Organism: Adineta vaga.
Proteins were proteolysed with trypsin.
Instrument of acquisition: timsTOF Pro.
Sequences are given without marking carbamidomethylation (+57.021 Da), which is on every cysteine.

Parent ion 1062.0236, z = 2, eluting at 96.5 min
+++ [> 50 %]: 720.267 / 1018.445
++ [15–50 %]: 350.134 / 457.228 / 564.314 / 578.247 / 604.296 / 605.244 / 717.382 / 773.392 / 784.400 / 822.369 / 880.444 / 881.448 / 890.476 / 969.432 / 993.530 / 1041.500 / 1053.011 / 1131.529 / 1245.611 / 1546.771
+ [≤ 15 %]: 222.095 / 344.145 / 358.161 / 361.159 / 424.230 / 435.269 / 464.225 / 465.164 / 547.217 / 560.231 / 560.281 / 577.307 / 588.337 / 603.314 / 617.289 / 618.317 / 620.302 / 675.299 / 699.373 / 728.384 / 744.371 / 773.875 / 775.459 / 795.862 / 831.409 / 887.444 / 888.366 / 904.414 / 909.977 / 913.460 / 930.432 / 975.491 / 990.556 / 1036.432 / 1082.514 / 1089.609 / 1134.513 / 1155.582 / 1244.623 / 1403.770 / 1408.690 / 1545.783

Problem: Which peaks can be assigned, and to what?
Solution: 773.392 -> y12++, 350.134 -> b3, 578.247 -> b5, 1041.500 -> y8, 784.400 -> y6, 1053.011 -> precursor-H2O++, 822.369 -> b7, 564.314 -> y4, 969.432 -> b8, 1545.783 -> y12, 358.161 -> internal-ELD, 1082.514 -> b9, 887.444 -> y14++, 560.231 -> b5-H2O, 435.269 -> y3, 675.299 -> b6

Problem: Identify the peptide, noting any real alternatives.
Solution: GYELDPFFIEQGYELFR [fairly high, 90%]

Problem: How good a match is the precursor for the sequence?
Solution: The computed m/z is 1062.0097; the error is therefore +13.1 ppm.

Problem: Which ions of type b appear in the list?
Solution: b3, b5, b6, b7, b8 and b9.

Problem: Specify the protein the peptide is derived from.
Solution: Methyltransferase domain-containing protein (EDS130_LOCUS32423, A0A814LQU6, Adineta ricciae), residues 114 to 130.

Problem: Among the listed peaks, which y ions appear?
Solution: y3, y4, y6, y8, y12 and y14.